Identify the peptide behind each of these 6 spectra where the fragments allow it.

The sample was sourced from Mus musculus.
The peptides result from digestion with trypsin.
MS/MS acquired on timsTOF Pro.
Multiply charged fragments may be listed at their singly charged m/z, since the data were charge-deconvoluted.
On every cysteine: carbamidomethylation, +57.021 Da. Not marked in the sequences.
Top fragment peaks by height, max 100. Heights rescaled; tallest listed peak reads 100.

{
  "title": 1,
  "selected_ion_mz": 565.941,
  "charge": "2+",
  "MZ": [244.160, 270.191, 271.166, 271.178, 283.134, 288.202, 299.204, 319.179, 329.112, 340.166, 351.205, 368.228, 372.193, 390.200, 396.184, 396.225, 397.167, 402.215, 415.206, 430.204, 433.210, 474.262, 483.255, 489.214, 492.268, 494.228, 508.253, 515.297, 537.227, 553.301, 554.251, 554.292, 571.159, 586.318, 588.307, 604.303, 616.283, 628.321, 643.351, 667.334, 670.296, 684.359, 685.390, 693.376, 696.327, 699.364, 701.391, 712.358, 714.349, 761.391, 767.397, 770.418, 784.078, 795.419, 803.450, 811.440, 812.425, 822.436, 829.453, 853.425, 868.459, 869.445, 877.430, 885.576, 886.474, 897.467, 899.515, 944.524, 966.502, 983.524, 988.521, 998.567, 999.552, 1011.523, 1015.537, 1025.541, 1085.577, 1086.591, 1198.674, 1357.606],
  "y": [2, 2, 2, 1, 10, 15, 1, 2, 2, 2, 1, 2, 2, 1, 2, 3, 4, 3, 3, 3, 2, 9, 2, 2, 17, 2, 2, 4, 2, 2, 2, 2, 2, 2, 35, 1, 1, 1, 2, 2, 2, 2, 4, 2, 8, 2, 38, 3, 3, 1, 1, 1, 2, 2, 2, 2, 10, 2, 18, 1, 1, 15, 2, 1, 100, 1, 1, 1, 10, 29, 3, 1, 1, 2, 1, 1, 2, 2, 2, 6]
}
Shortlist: unassigned

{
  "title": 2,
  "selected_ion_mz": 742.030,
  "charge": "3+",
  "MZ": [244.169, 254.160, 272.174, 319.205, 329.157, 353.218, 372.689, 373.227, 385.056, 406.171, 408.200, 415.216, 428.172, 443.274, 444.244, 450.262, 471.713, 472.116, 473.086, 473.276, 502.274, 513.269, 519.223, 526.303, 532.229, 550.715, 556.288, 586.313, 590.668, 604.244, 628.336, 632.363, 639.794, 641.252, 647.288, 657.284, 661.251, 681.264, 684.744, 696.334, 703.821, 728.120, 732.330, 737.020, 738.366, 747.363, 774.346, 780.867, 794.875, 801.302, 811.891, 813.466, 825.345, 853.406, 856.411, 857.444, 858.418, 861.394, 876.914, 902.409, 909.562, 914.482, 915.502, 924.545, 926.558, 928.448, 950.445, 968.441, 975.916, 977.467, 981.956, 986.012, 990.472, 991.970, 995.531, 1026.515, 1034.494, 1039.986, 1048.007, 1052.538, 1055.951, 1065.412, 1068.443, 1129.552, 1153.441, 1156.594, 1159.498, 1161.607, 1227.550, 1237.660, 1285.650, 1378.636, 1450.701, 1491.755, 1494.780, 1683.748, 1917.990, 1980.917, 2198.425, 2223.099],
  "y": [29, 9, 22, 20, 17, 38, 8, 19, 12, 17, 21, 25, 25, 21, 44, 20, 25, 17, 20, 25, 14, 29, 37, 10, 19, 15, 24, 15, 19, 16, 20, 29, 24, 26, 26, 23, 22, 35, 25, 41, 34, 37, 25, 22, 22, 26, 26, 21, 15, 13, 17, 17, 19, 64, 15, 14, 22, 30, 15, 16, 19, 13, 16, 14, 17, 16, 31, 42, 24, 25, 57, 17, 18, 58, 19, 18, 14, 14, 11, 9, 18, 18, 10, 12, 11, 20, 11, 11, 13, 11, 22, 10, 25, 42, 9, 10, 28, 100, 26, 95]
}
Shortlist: none found

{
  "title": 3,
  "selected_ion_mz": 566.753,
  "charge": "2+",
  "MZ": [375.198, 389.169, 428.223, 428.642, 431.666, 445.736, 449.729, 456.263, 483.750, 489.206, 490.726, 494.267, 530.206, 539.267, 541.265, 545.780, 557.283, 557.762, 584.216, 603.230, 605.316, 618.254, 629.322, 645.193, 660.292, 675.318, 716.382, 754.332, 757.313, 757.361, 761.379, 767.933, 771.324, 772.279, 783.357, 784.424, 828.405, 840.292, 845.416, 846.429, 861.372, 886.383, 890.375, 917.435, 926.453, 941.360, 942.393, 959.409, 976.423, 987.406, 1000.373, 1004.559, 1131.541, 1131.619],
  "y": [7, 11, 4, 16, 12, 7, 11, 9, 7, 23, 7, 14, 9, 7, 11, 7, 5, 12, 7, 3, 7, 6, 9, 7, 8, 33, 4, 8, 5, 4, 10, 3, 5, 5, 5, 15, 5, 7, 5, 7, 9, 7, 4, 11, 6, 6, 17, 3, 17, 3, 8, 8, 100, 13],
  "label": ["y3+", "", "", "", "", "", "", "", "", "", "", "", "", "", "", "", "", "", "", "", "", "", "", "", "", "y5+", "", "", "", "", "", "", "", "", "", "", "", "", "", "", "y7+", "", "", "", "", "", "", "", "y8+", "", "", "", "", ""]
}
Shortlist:
1. GVDGEHYNNK: 0.75
2. anything else: 0.25

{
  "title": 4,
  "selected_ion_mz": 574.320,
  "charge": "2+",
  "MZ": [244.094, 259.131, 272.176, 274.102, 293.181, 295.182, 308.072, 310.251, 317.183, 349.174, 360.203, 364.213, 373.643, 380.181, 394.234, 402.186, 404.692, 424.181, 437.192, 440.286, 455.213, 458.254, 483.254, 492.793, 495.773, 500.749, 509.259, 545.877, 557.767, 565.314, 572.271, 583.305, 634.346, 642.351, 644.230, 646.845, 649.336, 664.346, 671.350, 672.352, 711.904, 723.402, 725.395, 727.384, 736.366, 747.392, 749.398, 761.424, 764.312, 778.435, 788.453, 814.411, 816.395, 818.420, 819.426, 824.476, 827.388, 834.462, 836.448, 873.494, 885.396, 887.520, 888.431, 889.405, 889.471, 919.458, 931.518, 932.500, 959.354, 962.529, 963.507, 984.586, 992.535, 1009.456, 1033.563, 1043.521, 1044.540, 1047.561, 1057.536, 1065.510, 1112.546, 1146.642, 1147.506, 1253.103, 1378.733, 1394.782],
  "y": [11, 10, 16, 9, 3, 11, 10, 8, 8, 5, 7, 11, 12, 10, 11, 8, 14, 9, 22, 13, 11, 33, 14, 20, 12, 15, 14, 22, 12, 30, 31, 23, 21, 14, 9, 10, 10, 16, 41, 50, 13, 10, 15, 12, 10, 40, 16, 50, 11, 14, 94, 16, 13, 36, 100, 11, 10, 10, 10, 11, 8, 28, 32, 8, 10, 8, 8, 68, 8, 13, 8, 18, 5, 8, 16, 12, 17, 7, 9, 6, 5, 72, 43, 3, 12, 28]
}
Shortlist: none found

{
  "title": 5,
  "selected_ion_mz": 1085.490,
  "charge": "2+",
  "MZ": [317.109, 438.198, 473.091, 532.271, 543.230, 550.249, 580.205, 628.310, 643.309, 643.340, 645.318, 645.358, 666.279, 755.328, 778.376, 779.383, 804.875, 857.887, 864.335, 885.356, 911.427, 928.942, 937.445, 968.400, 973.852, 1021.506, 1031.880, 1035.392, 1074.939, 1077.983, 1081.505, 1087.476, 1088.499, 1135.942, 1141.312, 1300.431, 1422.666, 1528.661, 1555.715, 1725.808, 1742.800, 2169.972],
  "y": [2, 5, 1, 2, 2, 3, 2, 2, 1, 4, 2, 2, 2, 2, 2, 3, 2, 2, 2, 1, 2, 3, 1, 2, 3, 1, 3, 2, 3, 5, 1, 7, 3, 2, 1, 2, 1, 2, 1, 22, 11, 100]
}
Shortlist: unassigned

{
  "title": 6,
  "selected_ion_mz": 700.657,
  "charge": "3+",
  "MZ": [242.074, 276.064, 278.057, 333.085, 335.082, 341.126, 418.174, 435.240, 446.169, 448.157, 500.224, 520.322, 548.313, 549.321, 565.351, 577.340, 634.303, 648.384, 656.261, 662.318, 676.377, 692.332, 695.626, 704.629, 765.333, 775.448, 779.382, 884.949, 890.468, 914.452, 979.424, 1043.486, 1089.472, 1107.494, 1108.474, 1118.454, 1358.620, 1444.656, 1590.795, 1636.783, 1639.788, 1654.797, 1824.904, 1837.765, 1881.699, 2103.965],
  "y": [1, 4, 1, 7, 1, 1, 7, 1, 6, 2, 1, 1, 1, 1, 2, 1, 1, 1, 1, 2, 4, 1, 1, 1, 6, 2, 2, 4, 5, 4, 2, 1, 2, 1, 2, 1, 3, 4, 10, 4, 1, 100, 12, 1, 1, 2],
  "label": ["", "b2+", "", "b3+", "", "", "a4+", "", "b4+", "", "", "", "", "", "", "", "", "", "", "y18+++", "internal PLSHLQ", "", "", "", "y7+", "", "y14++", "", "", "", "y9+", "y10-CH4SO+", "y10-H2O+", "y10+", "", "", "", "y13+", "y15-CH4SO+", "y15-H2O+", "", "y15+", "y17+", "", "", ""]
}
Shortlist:
1. DCGIPLSHLQVDGGM[+15.9949]TNNR: 0.90